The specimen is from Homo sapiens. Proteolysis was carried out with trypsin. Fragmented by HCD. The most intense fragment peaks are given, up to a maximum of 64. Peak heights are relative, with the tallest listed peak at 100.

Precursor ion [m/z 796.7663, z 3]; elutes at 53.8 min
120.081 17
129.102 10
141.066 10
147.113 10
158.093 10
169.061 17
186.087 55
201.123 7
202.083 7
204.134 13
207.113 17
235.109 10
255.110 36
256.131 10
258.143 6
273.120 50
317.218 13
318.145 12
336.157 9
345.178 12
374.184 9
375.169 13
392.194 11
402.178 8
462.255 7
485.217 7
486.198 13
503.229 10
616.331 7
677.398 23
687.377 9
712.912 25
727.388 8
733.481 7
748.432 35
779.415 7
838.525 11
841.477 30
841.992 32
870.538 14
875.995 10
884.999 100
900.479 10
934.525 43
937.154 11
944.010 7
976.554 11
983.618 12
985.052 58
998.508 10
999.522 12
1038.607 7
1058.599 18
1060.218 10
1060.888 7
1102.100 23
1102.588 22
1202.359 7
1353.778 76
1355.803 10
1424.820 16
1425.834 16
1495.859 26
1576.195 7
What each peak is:
- y1, 147.113
- y2, 204.134
- y3, 317.218
- y6, 733.481
- y7, 870.538
- y8, 983.618
- y11, 1353.778
- y11(2+), 677.398
- y12, 1424.820
- y12(2+), 712.912
- y13, 1495.859
- y13(2+), 748.432
- y15(2+), 841.477
- y16(2+), 884.999
- y17(2+), 934.525
- y18(2+), 985.052
- y19(2+), 1058.599
- y20(2+), 1102.100
- b2, 186.087
- b3, 273.120
- y1-H2O, 129.102
- y16-H2O(2+), 875.995
- y18-NH3(2+), 976.554
- b2-NH3, 169.061
- b3-H2O, 255.110
- b4-H2O, 402.178
- b5-H2O, 503.229
- a2, 158.093
- int TV, 201.123
- int NS, 202.083
- int SF-CO, 207.113
- int SF, 235.109
- int APS, 256.131
- int SVA, 258.143
- int SFT-H2O, 318.145
- int SFT, 336.157
- int SSVA, 345.178
- immonium F, 120.081
- y12 M+1, 1425.834
Candidates:
#1 ANSFTVSSVAAPSWLHRFIIGK: firm, 99%
Chemical formula: C111H170N30O29
Share of listed intensity explained: 77%
Bonds covered: 15 of 21
From protein: Vigilin (HDLBP, Q00341)
Protein positions: 361-382
Species: Homo sapiens
Observed mass: 2387.277 Da
Residues the ladder does not order: A1-N2, S8-V9, P12-W14, R17-I19